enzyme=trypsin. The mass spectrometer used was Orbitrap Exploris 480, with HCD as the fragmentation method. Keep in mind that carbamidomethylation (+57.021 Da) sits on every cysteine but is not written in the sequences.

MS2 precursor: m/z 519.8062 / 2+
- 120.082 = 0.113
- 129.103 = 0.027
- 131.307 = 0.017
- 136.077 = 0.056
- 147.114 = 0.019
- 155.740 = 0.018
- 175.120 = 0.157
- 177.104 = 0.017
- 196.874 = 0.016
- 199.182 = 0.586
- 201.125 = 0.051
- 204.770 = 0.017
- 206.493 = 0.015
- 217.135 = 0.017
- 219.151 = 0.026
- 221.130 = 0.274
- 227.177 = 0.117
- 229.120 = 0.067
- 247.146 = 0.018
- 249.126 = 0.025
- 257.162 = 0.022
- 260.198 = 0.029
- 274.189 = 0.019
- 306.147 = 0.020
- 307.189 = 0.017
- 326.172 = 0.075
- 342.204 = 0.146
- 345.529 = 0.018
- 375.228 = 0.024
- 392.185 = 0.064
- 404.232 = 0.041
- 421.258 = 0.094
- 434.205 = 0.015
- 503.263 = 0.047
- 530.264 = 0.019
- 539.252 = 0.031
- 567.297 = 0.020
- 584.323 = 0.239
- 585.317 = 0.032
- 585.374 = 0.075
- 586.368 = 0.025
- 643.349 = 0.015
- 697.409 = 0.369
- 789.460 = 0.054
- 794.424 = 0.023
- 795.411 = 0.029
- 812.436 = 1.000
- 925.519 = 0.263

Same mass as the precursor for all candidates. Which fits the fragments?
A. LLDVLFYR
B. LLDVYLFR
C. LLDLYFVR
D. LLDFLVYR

C fits best. Matched b and y ion counts: 6 for A, 6 for B, 9 for C and 6 for D.

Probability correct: 90%
Matched peaks: y6 at 812.436, a2 at 199.182, y5 at 697.409, y7 at 925.519, y4 at 584.323, y1 at 175.120, b3 at 342.204, b2 at 227.177, immonium F at 120.082, y3 at 421.258, internal LD at 229.120, internal DLY at 392.185, immonium Y at 136.077, internal LD-CO at 201.125, y3-NH3 at 404.232, internal DLYF at 539.252, y6-NH3 at 795.411, internal FV-CO at 219.151, y6-H2O at 794.424, y2-NH3 at 257.162, y4-NH3 at 567.297, y2 at 274.189, internal FV at 247.146